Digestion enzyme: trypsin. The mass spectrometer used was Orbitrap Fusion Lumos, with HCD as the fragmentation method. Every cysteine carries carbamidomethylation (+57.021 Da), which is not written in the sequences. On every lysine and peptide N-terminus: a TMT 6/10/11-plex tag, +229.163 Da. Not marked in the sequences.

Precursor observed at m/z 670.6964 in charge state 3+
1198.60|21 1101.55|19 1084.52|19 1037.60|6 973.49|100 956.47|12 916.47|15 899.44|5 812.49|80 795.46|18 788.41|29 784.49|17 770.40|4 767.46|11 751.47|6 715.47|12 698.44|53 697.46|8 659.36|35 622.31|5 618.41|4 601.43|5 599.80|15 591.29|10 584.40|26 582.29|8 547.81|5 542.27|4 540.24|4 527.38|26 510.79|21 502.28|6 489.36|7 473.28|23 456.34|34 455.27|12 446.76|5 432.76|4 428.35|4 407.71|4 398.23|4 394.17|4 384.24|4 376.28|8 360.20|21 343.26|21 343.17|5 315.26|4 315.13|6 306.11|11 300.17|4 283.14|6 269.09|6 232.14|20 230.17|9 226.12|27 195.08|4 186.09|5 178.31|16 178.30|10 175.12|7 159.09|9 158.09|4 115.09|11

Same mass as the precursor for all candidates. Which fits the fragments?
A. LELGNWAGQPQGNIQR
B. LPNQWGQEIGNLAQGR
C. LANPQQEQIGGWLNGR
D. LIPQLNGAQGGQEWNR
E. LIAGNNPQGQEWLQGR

Answer E: LIAGNNPQGQEWLQGR. b and y ions matched to peaks: 2 for A, 4 for B, 3 for C, 3 for D and 18 for E.

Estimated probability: 99%
Fragment ions: 175.12 = y1+; 232.14 = y2+; 360.20 = y3+; 473.28 = y4+; 659.36 = y5+; 788.41 = y6+; 916.47 = y7+; 973.49 = y8+; 1101.55 = y9+; 1198.60 = y10+; 599.80 = y10++; 343.26 = b1+; 456.34 = b2+; 527.38 = b3+; 584.40 = b4+; 698.44 = b5+; 812.49 = b6+; 1037.60 = b8+; 158.09 = y1-NH3+; 343.17 = y3-NH3+; 455.27 = y4-H2O+; 770.40 = y6-H2O+; 899.44 = y7-NH3+; 956.47 = y8-NH3+; 1084.52 = y9-NH3+; 542.27 = y9-H2O++; 591.29 = y10-NH3++; 795.46 = b6-NH3+; 315.26 = a1+; 428.35 = a2+; 784.49 = a6+; 186.09 = internal-QG; 226.12 = internal-PQ; 283.14 = internal-PQG; 315.13 = internal-GQE; 540.24 = internal-PQGQE; 159.09 = W immonium; 230.17 = cleaved tag